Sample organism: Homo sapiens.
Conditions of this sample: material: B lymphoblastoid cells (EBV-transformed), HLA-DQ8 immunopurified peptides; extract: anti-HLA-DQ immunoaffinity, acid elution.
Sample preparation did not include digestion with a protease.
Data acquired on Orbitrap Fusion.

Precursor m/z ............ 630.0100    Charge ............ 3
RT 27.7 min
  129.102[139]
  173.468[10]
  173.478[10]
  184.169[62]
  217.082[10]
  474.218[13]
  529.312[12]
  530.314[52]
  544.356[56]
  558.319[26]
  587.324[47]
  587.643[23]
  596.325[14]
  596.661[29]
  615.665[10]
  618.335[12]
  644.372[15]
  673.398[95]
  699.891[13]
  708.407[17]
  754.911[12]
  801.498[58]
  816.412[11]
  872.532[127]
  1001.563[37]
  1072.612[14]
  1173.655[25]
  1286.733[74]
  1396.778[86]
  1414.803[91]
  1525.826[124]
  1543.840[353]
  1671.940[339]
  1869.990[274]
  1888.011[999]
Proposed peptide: TDKEQLTAEAKELRQK 99%
Mods: none
Theoretical neutral mass: 1887.0062 Da
Precursor error: +1.1 ppm
Bond coverage: 12 of 15
Species: Homo sapiens
Neutral mass: 1887.008 Da
Ions assigned: p at 1888.011, y13 at 1543.840, y14 at 1671.940, y1-18 at 129.102, y7 at 872.532, y13-18 at 1525.826, y5 at 673.398, y12 at 1414.803, y12-18 at 1396.778, y11 at 1286.733, y6 at 801.498, y4 at 544.356, y10(2+) at 587.324, y8 at 1001.563, y15(3+)+i at 596.661, y10 at 1173.655, y15(3+) at 596.325, y9 at 1072.612, b4 at 474.218, b7 at 816.412, b2 at 217.082